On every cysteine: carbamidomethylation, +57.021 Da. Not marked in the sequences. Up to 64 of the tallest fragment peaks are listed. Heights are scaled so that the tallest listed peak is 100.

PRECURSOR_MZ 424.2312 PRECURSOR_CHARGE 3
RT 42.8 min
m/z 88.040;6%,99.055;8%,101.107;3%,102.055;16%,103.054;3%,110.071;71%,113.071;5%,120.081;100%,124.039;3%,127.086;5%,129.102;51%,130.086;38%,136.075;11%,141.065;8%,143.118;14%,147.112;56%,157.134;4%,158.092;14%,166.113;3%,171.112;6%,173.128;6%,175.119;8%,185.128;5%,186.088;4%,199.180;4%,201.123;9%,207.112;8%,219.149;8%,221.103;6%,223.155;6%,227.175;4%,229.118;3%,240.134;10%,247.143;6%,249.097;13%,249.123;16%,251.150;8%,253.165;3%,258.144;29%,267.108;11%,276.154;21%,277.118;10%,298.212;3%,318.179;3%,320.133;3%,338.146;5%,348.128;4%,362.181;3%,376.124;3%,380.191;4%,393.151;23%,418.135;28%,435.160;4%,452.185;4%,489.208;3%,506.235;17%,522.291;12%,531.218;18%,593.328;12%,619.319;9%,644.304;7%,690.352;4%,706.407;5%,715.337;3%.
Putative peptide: NAEHLLAVFEK
Probability correct: 0.99
Precursor error: +0.0 ppm; Measured neutral mass: 1269.672 Da; Stretches of unproven order: N1-A2, E3-H4, V8-F9
Fragment annotation: {"147.112": "y1 +K", "276.154": "y2 +E", "522.291": "y4 +VF", "593.328": "y5 +A", "706.407": "y6 +L", "186.088": "b2 +NA", "452.185": "b4 +EH", "129.102": "y1-H2O", "130.086": "y1-NH3", "258.144": "y2-H2O", "435.160": "b4-NH3", "158.092": "a2", "143.118": "internal AV-CO", "157.134": "internal LA-CO", "171.112": "internal AV", "185.128": "internal LA", "199.180": "internal LL-CO", "219.149": "internal VF-CO", "223.155": "internal HL-CO", "227.175": "internal LL", "247.143": "internal VF", "249.097": "internal EH-H2O", "249.123": "internal FE-CO", "251.150": "internal HL", "267.108": "internal EH", "277.118": "internal FE", "298.212": "internal LLA", "318.179": "internal AVF", "320.133": "internal AEH-H2O", "338.146": "internal AEH", "362.181": "internal EHL-H2O", "380.191": "internal EHL", "101.107": "K immonium", "102.055": "E immonium", "110.071": "H immonium", "120.081": "F immonium"}

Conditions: Digestion: trypsin. Ions fragmented via HCD.